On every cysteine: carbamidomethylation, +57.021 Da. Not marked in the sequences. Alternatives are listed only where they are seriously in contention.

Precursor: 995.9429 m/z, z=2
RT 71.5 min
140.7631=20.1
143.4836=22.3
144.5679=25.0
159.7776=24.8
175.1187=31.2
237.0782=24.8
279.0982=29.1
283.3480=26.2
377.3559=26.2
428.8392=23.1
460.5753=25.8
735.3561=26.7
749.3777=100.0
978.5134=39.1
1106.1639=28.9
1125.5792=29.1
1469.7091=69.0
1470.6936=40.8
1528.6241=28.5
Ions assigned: 175.1187 y1 +R, 749.3777 y6, 978.5134 y8 +TK, 1125.5792 y9 +F, 1469.7091 y12 +PCS, 735.3561 y12++, 279.0982 b2 +YD
Top hit: YDDQPCSFTKPFVCAR, fairly high
Modified residues: only the fixed ones | Error: -0.0 ppm | Taxon: Dicentrarchus labrax

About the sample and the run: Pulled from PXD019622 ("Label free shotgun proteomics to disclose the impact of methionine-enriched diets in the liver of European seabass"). The sample under study is from Dicentrarchus labrax. Recorded for this sample: material: liver; time: 85 days of feeding. Digest: trypsin. Measured on Q Exactive.